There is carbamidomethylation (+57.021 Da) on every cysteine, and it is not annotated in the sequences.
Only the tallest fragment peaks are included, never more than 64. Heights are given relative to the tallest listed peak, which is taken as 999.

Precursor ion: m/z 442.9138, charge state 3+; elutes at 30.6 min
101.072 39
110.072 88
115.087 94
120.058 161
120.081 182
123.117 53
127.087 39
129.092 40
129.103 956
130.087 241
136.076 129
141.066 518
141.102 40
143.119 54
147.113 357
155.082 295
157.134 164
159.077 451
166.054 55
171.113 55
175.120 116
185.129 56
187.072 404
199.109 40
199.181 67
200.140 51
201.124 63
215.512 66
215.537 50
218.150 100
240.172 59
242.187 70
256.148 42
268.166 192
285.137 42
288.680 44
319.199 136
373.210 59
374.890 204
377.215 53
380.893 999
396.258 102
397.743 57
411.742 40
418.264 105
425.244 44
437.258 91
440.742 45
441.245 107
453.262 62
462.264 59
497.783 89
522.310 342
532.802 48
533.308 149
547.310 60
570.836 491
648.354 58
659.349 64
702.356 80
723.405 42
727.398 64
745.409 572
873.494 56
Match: ADPGLKPTEVTAK
Confidence: 0.99
Other contenders: none
Modifications: none | Molecular formula: C58H99N15O20 | Calculated mass: 1325.7191 Da | Intensity explained: 60% | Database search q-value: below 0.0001 | Protein's organism: Ectocarpus siliculosus | Measured neutral mass: 1325.720 Da | Order taken from the database: A1-D2, G4-L5
Annotation:
y_11(3+) 380.893
y_1-H2O 129.103
y_7 745.409
y_11(2+) 570.836
a_2 159.077
b_2 187.072
y_1 147.113
y_10(2+) 522.310
y_1-NH3 130.087
internal PGL 268.166
y_3 319.199
y_4 418.264
y_2 218.150
y_8(2+) 437.258
y_7-H2O 727.398
y_2-NH3 201.124
y_5 547.310
y_7(2+) 373.210
y_6 648.354
y_8 873.494
y_2-H2O 200.140

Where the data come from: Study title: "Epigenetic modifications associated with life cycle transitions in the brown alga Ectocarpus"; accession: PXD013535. This one is from Ectocarpus siliculosus. The sample: strain: Ec32; material: histones from isolated nuclei; extract: acid-extracted histones, SDS-PAGE gel band, protease digest. The peptides result from digestion with trypsin. Acquisition: HCD on Q Exactive HF-X.